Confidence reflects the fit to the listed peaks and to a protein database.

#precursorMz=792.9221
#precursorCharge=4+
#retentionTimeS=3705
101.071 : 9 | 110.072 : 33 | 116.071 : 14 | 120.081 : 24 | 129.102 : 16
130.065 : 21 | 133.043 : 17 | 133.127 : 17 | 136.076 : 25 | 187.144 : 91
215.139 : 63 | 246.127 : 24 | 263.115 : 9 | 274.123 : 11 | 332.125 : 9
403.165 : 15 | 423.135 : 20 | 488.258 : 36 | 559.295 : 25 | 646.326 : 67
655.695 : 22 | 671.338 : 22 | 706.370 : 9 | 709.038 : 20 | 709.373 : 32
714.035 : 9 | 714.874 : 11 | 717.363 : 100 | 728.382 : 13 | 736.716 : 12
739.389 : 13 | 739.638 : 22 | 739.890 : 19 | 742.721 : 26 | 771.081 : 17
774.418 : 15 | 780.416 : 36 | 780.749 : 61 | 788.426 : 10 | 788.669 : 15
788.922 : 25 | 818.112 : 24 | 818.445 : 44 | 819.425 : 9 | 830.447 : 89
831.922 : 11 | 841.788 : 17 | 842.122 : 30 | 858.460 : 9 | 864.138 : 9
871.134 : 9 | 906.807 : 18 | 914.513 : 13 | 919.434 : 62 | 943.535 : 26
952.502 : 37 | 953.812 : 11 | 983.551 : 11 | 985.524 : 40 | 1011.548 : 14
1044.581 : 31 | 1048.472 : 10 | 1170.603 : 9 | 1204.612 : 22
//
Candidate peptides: {"TIVHESERLEALKHALHC[Carbamidomethyl]TILASAGQQR": "fairly high"}
Mods: carbamidomethylation on C18
Molecular formula: C135H226N44O42S
Monoisotopic mass: 3167.6622 Da
Explained intensity: 70%
Backbone bonds with an ion: 12 of 27
Protein match: COP9 signalosome complex subunit 4 (COPS4, Q9BT78)
Protein's organism: Homo sapiens
Precursor neutral mass: 3167.659 Da
Order not fixed by the main ion series: T1-I2, V3-H4, E5-K13, H14-L16, G25-R28
Peak labels:
- y4, 488.258
- y5 +A, 559.295
- y6 +S, 646.326
- y7 +A, 717.363
- y8 +L, 830.447
- y9 +I, 943.535
- y10 +T, 1044.581
- y11 +C[Carbamidomethyl], 1204.612
- y12++ +H, 671.338
- y15++ +HAL, 831.922
- y24+++, 906.807
- y26+++ +VH, 985.524
- y26++++, 739.389
- b2 +TI, 215.139
- b16++, 914.513
- b17+++ +H, 655.695
- b18+++ +C[Carbamidomethyl], 709.038
- b19+++ +T, 742.721
- b20+++ +I, 780.416
- b21+++ +L, 818.112
- b22+++ +A, 841.788
- a2, 187.144
- precursor-H2O++++, 788.426
- precursor-NH3++++, 788.669
- imm. Q, 101.071
- imm. H, 110.072
- imm. C(cam), 133.043
- b18+++ M+1, 709.373
- y26++++ M+1, 739.638
- y26++++ M+2, 739.890
- b20+++ M+1, 780.749
- precursor-NH3++++ M+1, 788.922
- b21+++ M+1, 818.445
- b22+++ M+1, 842.122

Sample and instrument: Sample origin: Homo sapiens. The sample: extract: whole proteome; method: triplex SILAC (light/medium/heavy), basic reversed-phase fractionation, Q Exactive; silac mix: light DMSO, medium lenalidomide 1 uM, heavy lenalidomide 10 uM; fraction: 05. The digesting enzyme was trypsin. Fragmentation mode: HCD.